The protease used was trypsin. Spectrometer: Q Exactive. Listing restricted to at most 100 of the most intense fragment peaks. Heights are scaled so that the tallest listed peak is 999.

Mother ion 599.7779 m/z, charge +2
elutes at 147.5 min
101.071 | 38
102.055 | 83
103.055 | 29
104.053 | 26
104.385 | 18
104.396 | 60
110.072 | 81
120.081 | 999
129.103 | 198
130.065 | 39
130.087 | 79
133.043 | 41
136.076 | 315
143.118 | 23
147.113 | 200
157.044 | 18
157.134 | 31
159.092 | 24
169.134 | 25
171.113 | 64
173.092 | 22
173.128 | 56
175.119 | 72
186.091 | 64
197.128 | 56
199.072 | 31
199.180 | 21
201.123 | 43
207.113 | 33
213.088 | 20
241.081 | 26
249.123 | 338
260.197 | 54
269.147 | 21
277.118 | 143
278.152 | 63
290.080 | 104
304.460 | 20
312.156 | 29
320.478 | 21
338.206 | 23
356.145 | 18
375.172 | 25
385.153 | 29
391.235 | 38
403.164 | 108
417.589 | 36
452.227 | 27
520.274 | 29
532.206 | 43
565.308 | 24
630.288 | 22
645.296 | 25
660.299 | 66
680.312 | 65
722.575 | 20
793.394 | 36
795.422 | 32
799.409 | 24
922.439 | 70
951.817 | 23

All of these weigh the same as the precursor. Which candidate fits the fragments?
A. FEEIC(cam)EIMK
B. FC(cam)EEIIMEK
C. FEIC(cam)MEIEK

Candidate A, FEEIC(cam)EIMK. Matches among the b and y ions: 8 for A, 2 for B and 3 for C.

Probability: 99%
Peak labels: 147.113 y1, 278.152 y2, 391.235 y3, 520.274 y4, 680.312 y5, 793.394 y6, 922.439 y7, 277.118 b2, 129.103 y1-H2O, 130.087 y1-NH3, 249.123 a2, 290.080 internal-C(cam)E, 385.153 internal-EIC(cam)-H2O, 403.164 internal-EIC(cam), 532.206 internal-EEIC(cam), 102.055 imm E, 104.053 imm M, 120.081 imm F, 133.043 imm C(cam)